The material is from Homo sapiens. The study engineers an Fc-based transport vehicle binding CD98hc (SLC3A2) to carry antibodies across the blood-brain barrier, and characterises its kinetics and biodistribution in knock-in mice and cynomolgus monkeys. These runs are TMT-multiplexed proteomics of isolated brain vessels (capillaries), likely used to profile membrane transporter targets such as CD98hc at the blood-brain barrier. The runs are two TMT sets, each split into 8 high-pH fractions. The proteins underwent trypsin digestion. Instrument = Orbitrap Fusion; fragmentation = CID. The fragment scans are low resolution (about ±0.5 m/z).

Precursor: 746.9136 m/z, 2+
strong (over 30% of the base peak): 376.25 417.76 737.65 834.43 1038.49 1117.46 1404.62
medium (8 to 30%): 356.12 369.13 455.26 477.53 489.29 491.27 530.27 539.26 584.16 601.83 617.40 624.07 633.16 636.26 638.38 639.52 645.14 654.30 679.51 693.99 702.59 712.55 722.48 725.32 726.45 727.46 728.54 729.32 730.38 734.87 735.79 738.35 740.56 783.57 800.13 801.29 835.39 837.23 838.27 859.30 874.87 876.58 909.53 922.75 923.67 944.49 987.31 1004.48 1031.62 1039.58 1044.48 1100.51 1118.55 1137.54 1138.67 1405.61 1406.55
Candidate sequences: {"NLQVEYEQLK(+229.16)": "very high, 99%"}
Modifications: a TMT 6/10/11-plex tag on K10
Chemical formula: C64[13C]4H110N15[15N]O21
Calculated monoisotopic mass: 1491.8136 Da
Precursor error: -0.6 ppm
Explained intensity: 35%
Protein: Utrophin (UTRN, P46939)
Species: Homo sapiens
Peaks accounted for: b3+ = 356.12, y1+ = 376.25, b4+ or y5++ = 455.26, y2+ = 489.29, b5+ = 584.16, y3+ = 617.40, precursor-H2O++ = 737.65, b7-NH3+ = 859.30, y5+ = 909.53, b8-NH3+ = 987.31, b8+ = 1004.48, y6+ = 1038.49, y6+ 13C = 1039.58, b9-NH3+ = 1100.51, b9+ = 1117.46, b9+ 13C = 1118.55, y7+ = 1137.54, y7+ 13C = 1138.67